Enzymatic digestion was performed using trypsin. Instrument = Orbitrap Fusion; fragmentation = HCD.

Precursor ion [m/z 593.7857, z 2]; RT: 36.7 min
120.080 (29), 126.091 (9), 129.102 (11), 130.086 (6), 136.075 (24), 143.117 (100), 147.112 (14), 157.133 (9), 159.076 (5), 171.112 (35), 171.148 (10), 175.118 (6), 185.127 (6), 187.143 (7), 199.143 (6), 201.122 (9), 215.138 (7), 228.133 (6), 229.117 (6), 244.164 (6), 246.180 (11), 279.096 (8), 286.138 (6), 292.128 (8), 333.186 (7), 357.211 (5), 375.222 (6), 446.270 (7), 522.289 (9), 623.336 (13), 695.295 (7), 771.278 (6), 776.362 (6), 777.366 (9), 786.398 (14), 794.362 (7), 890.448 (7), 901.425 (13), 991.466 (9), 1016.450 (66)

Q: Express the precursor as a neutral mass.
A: 1185.557 Da = 2 × (m/z − 1.00728).

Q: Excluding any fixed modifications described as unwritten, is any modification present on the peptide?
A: No modifications to list.

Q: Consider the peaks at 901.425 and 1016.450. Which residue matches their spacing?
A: The two peaks differ by 115.025; this matches aspartate (D), residue mass 115.027.

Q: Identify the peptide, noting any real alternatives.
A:
  AVDDYTFEVK 0.99

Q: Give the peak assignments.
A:
mz,ion
147.11,y1
246.18,y2
375.22,y3
522.29,y4
623.34,y5
786.40,y6
901.43,y7
1016.45,y8
171.11,b2
286.14,b3
129.10,y1-H2O
130.09,y1-NH3
357.21,y3-H2O
143.12,a2
201.12,EV-CO internal
229.12,EV internal
279.10,DY internal
120.08,immonium F
136.08,immonium Y

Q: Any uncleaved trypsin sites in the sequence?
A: Zero.

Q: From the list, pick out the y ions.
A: y1, y2, y3, y4, y5, y6, y7 and y8.